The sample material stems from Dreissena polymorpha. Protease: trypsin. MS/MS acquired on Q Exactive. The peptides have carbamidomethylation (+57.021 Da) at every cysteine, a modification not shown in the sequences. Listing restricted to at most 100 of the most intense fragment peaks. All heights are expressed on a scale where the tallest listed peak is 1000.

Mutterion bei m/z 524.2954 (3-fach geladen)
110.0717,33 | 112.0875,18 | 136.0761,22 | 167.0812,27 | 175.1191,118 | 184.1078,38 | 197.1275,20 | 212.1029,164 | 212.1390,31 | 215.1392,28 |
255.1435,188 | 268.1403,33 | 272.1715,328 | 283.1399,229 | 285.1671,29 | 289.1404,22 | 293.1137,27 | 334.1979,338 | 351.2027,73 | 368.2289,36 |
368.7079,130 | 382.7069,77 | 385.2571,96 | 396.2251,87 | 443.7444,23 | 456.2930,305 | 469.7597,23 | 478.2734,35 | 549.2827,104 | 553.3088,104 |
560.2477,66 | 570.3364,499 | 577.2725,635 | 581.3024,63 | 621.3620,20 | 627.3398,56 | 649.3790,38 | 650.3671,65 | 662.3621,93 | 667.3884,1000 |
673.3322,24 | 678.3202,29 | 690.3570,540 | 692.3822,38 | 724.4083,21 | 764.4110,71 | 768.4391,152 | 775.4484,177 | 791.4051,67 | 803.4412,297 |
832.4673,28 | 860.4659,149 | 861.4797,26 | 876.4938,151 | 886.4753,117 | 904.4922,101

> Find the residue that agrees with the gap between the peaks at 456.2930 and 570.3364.
Peak-to-peak difference 114.0434; matches asparagine (N), residue mass 114.0429.

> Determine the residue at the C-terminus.
R = arginine.

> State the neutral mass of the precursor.
1569.864 Da. Working: subtract the proton mass 1.00728 from the m/z, then multiply by 3.

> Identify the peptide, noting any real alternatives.
QRYEILTPNAIPR (firm, 99%)

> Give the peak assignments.
112.0875	imm(R-NH3)
136.0761	imm(Y)
175.1191	y1
184.1078	int. PN-CO
197.1275	int. LT-H2O
212.1029	int. PN
215.1392	int. LT
255.1435	y2-NH3
268.1403	b2-NH3
272.1715	y2
283.1399	int. PNA
285.1671	b2
289.1404	b4++
293.1137	int. YE
334.1979	y6++
368.2289	y3-NH3
385.2571	y3
396.2251	int. PNAI
443.7444	b7-H2O++
456.2930	y4
553.3088	y5-NH3
560.2477	b4-NH3
570.3364	y5
577.2725	b4
662.3621	a5
667.3884	y6
673.3322	b5-NH3
690.3570	b5
768.4391	y7
775.4484	a6
803.4412	b6
876.4938	a7
886.4753	b7-H2O
904.4922	b7

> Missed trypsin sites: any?
Cleavage did not occur after R2; the total is 1.

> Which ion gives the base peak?
The ion at m/z 667.3884 is y6, corresponding to the last 6 residues (PNAIPR), charge 1+.

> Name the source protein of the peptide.
Myosin motor domain-containing protein (DPMN_026642, A0A9D4RDQ0), residues 619 to 631.